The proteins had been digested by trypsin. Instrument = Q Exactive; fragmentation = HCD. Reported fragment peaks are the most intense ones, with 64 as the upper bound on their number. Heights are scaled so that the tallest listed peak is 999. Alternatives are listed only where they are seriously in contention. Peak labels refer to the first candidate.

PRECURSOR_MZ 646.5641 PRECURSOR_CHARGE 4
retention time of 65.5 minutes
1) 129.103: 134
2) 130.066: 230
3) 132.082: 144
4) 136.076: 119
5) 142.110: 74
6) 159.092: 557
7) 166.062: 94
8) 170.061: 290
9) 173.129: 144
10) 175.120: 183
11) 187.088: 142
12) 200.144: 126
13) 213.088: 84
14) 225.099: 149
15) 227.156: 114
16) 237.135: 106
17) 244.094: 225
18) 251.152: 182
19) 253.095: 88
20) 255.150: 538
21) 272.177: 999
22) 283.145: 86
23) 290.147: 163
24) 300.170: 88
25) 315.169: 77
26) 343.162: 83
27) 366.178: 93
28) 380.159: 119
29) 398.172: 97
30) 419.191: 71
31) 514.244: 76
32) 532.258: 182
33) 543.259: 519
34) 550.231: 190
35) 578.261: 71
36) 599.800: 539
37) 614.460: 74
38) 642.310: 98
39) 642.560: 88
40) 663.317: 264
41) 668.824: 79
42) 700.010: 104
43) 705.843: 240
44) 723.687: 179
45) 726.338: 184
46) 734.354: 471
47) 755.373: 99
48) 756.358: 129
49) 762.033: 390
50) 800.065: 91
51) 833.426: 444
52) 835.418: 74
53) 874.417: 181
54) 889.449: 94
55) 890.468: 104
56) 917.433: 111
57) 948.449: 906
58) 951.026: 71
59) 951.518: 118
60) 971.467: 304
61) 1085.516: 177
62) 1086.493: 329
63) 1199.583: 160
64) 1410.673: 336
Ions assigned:
y1: 175.120
y2: 290.147
y3: 419.191
y4: 550.231
y5: 663.317
y6: 734.354
y7: 833.426
y8: 948.449
y9: 1085.516
y10^2: 599.800
y12: 1410.673
y12^2: 705.843
y13^2: 755.373
y17^2: 971.467
y19^3: 700.010
y20^3: 723.687
y21^3: 762.033
b2: 300.170
b5: 543.259
a2: 272.177
precursor-17^4: 642.310
PD internal: 213.088
HD-28 internal: 225.099
DAG internal: 244.094
IH internal: 251.152
HD internal: 253.095
DAGV internal: 343.162
DIH internal: 366.178
PDIHD internal: 578.261
immonium W: 159.092
precursor-17^4+i: 642.560
Best match: WIDAGVGC[Carbamidomethyl]SKVPDIHDVALMEDR (confident, 99%)
Modified residues: carbamidomethylation on C8 | Calculated mass: 2582.2257 Da | Intensity explained: 64% | Bonds covered: 17 of 22 | Observed mass: 2582.227 Da